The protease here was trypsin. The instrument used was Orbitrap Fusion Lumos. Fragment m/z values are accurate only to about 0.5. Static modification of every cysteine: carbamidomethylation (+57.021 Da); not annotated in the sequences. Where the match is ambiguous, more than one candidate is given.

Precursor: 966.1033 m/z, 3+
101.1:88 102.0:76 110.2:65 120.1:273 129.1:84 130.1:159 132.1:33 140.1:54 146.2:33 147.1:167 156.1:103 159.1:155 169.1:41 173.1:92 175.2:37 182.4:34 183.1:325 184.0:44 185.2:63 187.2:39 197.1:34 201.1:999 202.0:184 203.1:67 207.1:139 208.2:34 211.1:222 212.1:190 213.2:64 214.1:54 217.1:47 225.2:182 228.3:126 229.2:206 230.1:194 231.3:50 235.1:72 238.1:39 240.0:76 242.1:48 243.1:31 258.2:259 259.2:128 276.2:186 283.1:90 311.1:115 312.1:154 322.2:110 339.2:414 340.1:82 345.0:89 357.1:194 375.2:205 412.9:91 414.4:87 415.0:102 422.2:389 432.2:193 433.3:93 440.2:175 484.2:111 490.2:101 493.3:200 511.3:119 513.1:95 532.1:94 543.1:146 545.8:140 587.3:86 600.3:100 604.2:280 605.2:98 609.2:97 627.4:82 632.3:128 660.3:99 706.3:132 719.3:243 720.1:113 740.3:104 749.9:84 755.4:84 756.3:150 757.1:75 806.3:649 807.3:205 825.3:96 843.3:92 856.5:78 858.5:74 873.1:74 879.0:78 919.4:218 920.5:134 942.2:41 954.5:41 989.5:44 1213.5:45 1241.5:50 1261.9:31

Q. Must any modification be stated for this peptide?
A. No modification to report.

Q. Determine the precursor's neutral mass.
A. 2895.288 Da = 3 × (m/z − 1.00728).

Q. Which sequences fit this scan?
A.
1) EVQTAMQISHSWEESFSLSDNDVEK | 99%

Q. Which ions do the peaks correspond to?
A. 147.1 is y1, 276.2 is y2, 375.2 is y3, 490.2 is y4, 604.2 is y5, 719.3 is y6, 806.3 is y7, 919.4 is y8, 749.9 is y13^2+, 843.3 is y14^2+, 229.2 is b2, 357.1 is b3, 660.3 is b6, 129.1 is y1-H2O, 130.1 is y1-NH3, 211.1 is b2-H2O, 339.2 is b3-H2O, 440.2 is b4-H2O, 511.3 is b5-H2O, 755.4 is b13-H2O^2+, 201.1 is a2, 120.1 is immonium F, 159.1 is immonium W, 605.2 is y5 isotope, 720.1 is y6 isotope, 807.3 is y7 isotope, 920.5 is y8 isotope

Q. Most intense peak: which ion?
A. m/z 201.1 = a2; the first 2 residues (EV), charge 1+, minus CO.

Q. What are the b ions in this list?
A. b2, b3 and b6.